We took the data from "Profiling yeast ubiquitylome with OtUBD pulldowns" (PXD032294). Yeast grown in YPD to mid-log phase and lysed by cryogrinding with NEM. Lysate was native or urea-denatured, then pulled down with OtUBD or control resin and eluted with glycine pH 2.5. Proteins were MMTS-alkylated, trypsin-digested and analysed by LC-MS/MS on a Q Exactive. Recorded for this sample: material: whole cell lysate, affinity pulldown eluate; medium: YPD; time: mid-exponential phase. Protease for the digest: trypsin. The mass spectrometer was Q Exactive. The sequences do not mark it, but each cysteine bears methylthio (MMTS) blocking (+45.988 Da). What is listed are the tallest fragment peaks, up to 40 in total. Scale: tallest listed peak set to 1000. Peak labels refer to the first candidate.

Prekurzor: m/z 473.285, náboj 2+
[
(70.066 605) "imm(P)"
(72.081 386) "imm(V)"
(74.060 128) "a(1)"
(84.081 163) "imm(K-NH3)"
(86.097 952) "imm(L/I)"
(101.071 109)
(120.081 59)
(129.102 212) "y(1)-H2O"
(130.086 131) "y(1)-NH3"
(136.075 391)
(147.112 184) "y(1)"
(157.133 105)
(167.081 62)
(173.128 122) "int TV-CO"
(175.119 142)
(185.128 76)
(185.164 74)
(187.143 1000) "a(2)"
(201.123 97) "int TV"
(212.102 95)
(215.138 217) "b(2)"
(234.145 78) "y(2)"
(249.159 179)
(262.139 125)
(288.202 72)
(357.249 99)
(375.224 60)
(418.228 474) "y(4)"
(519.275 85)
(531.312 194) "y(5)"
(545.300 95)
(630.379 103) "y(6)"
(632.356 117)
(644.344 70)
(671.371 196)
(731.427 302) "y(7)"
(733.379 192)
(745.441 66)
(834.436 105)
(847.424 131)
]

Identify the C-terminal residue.
K, that is, lysine.

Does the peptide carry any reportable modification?
No, there is none to report.

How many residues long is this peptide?
Peptide length = 9 residues.

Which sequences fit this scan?
- TLTVLPSSK: very high